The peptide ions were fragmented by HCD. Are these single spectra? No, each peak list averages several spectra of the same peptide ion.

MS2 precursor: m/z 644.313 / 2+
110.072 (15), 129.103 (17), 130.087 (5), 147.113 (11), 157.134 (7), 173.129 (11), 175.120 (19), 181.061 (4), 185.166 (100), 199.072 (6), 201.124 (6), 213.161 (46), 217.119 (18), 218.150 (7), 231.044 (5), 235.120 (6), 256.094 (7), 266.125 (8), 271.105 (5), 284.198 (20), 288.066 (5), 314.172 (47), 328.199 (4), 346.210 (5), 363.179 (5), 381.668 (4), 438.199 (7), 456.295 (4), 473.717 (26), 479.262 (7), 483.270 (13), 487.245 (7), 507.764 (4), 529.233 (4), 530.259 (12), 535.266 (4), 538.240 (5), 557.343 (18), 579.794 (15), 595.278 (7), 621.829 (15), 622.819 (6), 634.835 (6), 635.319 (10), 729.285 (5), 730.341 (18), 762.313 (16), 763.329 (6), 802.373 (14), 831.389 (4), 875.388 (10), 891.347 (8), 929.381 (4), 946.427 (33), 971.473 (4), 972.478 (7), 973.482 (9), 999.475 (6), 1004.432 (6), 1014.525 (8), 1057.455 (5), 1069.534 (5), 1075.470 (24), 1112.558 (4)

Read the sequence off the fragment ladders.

Since the precursor at m/z 644.313 has charge 2+, its neutral mass is 1286.611 Da.

y series (read from the C-terminus; start 19.018, water plus a proton):
y1 147.113: +128.095 = K
y2 218.150: +71.037 = A
y3 346.210: +128.060 = Q
y4 483.270: +137.060 = H
y5 891.347: +408.077 = C(+305.07)
y6 1004.432: +113.085 = L/I
y7 1075.470: +71.038 = A
Last y -> MH+ (whole peptide): 212.15 = perhaps L/I + V (order unknown)

b-ion series, N-terminus onward, starting at 1.007 (a proton):
b2 213.161: +212.154 = perhaps L/I + V (order unknown)
b3 284.198: +71.037 = A

From these steps alone: <gap 212.154>ALC[+305.0682]HQAK. Any L could be I.

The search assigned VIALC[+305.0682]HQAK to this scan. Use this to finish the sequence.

VI accounts for the 212.154 gap (calc. 212.152).
The whole peptide comes to 1286.611 Da, against 1286.611 measured.

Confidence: 0.99
Labelled peaks:
Imm-H: 110.072
y1-H2O: 129.103
y1-NH3: 130.087
y1: 147.113
a2: 185.166
y2-NH3: 201.124
b2: 213.161
y2: 218.150
b3: 284.198
y3-H2O: 328.199
y3: 346.210
y4: 483.270
y7^2: 538.240
y5: 891.347
y6: 1004.432
y7: 1075.470